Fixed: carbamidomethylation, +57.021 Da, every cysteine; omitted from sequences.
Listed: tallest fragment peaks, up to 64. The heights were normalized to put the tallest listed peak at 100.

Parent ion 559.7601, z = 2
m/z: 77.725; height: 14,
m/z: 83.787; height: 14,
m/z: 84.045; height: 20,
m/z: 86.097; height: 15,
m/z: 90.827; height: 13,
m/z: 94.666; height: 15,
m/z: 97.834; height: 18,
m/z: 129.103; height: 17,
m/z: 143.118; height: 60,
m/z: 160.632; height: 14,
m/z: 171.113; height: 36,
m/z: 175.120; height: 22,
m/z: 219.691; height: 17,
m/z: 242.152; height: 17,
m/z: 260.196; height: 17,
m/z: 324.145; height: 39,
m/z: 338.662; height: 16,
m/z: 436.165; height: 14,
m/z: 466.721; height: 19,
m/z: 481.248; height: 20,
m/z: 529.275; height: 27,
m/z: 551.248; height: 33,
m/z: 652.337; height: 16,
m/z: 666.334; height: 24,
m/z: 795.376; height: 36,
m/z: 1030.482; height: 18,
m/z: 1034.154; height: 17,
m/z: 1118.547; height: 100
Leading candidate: WHEHPQER (0.99)
Precursor neutral mass: 1117.506 Da; Order not fixed by the main ion series: P5-E7
Interpreted peaks: 324.145: b2, 795.376: y6, 551.248: precursor-NH3++, 529.275: y4, 666.334: y5, 175.120: y1, 84.045: imm E-H2O, 466.721: y7++

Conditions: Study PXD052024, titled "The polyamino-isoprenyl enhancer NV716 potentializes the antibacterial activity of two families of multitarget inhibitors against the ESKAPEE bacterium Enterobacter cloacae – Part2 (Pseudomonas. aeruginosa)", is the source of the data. The sample was taken from Pseudomonas aeruginosa BWHPSA046. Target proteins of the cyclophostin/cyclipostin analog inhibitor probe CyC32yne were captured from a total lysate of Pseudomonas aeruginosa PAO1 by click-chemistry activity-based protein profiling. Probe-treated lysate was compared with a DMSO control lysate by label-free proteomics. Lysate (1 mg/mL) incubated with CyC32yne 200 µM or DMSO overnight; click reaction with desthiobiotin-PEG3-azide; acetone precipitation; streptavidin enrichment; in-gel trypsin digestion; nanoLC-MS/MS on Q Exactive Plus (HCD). Sample conditions: strain: PAO1; material: total cell lysate; extract: streptavidin enrichment of desthiobiotin-clicked proteins. Protease: trypsin. Run on Q Exactive Plus. Where isotope peaks gave a fragment's charge, it was converted to its singly charged m/z.